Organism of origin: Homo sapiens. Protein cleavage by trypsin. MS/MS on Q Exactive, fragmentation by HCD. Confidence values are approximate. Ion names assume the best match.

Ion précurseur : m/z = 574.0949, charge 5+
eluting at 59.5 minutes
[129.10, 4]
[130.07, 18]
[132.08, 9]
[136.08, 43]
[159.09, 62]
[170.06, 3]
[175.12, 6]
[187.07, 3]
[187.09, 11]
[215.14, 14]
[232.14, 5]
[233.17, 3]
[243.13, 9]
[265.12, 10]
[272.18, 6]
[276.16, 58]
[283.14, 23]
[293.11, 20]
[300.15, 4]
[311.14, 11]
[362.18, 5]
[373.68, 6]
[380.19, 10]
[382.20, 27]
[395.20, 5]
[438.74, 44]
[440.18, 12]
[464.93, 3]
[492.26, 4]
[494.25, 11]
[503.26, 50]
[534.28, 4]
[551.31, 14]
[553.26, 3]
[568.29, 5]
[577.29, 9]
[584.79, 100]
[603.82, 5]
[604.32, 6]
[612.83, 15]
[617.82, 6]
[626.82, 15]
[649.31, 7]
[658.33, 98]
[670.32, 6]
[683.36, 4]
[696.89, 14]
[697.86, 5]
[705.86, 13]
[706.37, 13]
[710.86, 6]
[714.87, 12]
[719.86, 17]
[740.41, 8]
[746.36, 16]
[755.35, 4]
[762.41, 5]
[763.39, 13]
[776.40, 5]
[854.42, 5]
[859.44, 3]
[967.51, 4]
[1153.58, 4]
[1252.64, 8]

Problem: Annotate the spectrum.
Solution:
| m/z | ion |
|---|---|
| 584.79 | y9++ |
| 658.33 | y10++ |
| 159.09 | immonium W |
| 276.16 | y4++ |
| 503.26 | y8++ |
| 438.74 | y7++ |
| 136.08 | immonium Y |
| 382.20 | y6++ |
| 283.14 | int(FY-CO) |
| 293.11 | int(YE) |
| 719.86 | b12++ |
| 746.36 | y6-NH3+ |
| 626.82 | b11++ |
| 551.31 | y4+ |
| 215.14 | a2+ |
| 763.39 | y6+ |
| 706.37 | y11-H2O++ M+1 |
| 705.86 | y11-H2O++ |
| 714.87 | y11++ |
| 440.18 | int(FYE) |
| 494.25 | y8-H2O++ |
| 311.14 | int(FY) |
| 265.12 | int(YE-CO) |
| 380.19 | b3+ |
| 577.29 | b10++ |
| 243.13 | b2+ |
| 1252.64 | b11+ |
| 649.31 | y5-NH3+ |
| 373.68 | y6-NH3++ |
| 617.82 | b11-H2O++ |
| 710.86 | b12-H2O++ |
| 175.12 | y1+ |
| 232.14 | y2+ |
| 776.40 | b13++ |
| 568.29 | b10-H2O++ |
| 362.18 | b3-H2O+ |
| 854.42 | b7+ |
| 534.28 | y4-NH3+ |
| 967.51 | b8+ |
| 755.35 | b6+ |
| 300.15 | int(LEG) |
| 1153.58 | b10+ |
| 553.26 | int(IFYE) |
| 187.07 | int(EG) |
| 859.44 | y7-NH3+ |

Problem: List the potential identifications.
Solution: EIHSC[+57.0215]KVLEGVWIFYELPN[+0.9840]YRGR (99%)

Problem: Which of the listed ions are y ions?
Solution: y1, y2, y4, y6, y7, y8, y9, y10 and y11.